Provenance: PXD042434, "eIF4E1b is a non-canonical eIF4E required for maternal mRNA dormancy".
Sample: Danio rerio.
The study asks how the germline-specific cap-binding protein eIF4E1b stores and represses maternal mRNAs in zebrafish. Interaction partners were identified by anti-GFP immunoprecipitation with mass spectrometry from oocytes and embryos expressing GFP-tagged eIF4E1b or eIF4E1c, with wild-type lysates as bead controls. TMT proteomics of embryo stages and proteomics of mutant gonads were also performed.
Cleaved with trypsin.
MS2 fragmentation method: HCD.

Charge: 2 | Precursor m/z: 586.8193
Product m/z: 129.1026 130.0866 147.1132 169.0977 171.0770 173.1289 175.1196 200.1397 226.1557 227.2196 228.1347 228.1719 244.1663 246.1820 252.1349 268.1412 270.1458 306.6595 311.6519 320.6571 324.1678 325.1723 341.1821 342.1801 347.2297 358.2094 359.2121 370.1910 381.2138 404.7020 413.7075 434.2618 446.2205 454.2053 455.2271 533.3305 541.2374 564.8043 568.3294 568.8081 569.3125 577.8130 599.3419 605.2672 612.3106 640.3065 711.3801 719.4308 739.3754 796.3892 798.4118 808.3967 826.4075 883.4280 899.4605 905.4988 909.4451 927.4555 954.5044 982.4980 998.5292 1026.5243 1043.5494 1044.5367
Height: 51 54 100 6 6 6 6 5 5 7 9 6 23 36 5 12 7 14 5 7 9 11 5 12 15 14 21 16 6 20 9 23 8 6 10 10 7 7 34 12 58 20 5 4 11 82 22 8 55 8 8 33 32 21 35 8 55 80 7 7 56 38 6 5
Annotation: y1 = 147.1132; b6 = 640.3065; b9 = 927.4555; a10 = 998.5292; b9-H2O = 909.4451; b7 = 739.3754; y1-NH3 = 130.0866; y1-H2O = 129.1026; b10 = 1026.5243; y2 = 246.1820; a9 = 899.4605; b8-H2O = 808.3967; b8 = 826.4075; y4 = 434.2618; a7 = 711.3801; p-H2O++ = 577.8130; b8-H2O++ = 404.7020; b7++ = 370.1910; y3 = 347.2297; b2 = 268.1412; a6 = 612.3106; b9-H2O++ = 455.2271; y5 = 533.3305; b8++ = 413.7075; y9 = 905.4988; a8 = 798.4118; y7 = 719.4308; b5 = 541.2374; b6++ = 320.6571; b4 = 454.2053; y2-H2O = 228.1719; b6-H2O++ = 311.6519
Suggested sequence: [Gln->pyro-Glu]-QRGESVVSTVK
Confidence: 0.99
Chemical formula: C49H85N15O18
Precursor mass error: +3.7 ppm
Cleavages seen: 8 of 10
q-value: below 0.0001
Protein's organism: Danio rerio
Neutral mass: 1171.624 Da
Stretches of unproven order: Q1-R2, G3-E4